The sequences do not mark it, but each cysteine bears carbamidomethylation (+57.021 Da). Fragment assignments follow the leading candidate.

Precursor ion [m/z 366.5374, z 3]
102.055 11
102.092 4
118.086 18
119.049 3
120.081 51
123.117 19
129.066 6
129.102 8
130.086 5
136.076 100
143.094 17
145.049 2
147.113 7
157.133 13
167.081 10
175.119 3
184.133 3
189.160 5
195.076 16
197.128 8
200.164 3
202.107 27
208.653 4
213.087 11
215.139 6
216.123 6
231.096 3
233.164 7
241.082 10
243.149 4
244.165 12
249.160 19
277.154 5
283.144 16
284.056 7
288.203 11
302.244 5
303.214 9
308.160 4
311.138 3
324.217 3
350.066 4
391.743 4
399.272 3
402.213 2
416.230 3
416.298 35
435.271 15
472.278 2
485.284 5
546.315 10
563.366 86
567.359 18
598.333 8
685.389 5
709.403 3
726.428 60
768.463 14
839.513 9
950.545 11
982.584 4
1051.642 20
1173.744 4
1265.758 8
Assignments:
* 147.113 = y1 +K
* 303.214 = y2 +R
* 416.298 = y3 +L
* 208.653 = y3^2
* 563.366 = y4 +F
* 726.428 = y5 +Y
* 839.513 = y6 +L
* 129.102 = y1-H2O
* 130.086 = y1-NH3
* 399.272 = y3-NH3
* 709.403 = y5-NH3
* 950.545 = y7-H2O
* 241.082 = b2-H2O
* 102.055 = a1
* 231.096 = a2
* 249.160 = int(LY-CO)
* 277.154 = int(LY)
* 283.144 = int(YF-CO)
* 311.138 = int(YF)
* 120.081 = F immonium
* 136.076 = Y immonium
Candidates:
1. EELYFLRK (confident, 99%)
Molecular formula: C52H80N12O14
Calculated mass: 1096.5917 Da
Matched intensity: 56%
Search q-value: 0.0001
Protein match: Si:ch211-243g18.2 (si:ch211-243g18.2, F6P9S6)
Position in protein: 200-207
Species: Danio rerio

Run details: Origin (species): Danio rerio. Experimental condition: material: larval heads. Digestion enzyme: trypsin. Acquisition was done on Q Exactive. Where isotope peaks gave a fragment's charge, it was converted to its singly charged m/z.